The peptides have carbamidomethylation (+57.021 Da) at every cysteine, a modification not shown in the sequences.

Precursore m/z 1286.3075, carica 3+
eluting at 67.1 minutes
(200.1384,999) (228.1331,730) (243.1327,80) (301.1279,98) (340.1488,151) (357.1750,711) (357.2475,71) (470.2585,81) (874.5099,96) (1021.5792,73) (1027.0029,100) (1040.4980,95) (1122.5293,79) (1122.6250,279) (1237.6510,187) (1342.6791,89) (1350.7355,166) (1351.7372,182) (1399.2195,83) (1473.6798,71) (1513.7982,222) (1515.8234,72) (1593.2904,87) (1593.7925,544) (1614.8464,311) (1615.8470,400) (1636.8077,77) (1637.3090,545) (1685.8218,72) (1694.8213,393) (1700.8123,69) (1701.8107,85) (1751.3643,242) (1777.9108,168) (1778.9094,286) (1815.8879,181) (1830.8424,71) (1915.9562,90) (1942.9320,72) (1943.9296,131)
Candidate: NIEIDSPYEISRAPDELHYTYLDTFGRPVIVAY (0.90)
Modifications: none; Calculated mass: 3855.8996 Da; Matched intensity: 69%; Cleavages seen: 15 of 32; Protein match: Dolichyl-diphosphooligosaccharide--protein glycosyltransferase subunit 1 (RPN1, P04843); Residues: 380-412; Observed mass: 3855.901 Da; Residues the ladder does not order: N1-I2, P7-D15, E16-L17, G26-Y33
Peak identities: 874.5099 -> y(8) | 1021.5792 -> y(9) | 1122.6250 -> y(10) | 1237.6510 -> y(11) | 1350.7355 -> y(12) | 1513.7982 -> y(13) | 1614.8464 -> y(14) | 1777.9108 -> y(15) | 1593.2904 -> y(27)²⁺ | 1636.8077 -> y(28)²⁺ | 228.1331 -> b(2) | 357.1750 -> b(3) | 470.2585 -> b(4) | 1700.8123 -> b(15) | 1942.9320 -> b(17) | 1040.4980 -> b(18)²⁺ | 1685.8218 -> y(29)-NH3²⁺ | 340.1488 -> b(3)-NH3 | 200.1384 -> a(2) | 243.1327 -> int IE | 301.1279 -> int HY | 1351.7372 -> y(12) iso1 | 1615.8470 -> y(14) iso1 | 1701.8107 -> b(15) iso1 | 1778.9094 -> y(15) iso1 | 1943.9296 -> b(17) iso1

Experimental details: The sample was taken from Homo sapiens. Conditions of this sample: clinical group: histologically normal; time: fetal; material: heart; extract: basic reversed-phase peptide fractionation; method: basic reversed-phase fractionation, LTQ Orbitrap Elite; fraction: 29. Method used for fragmentation: HCD.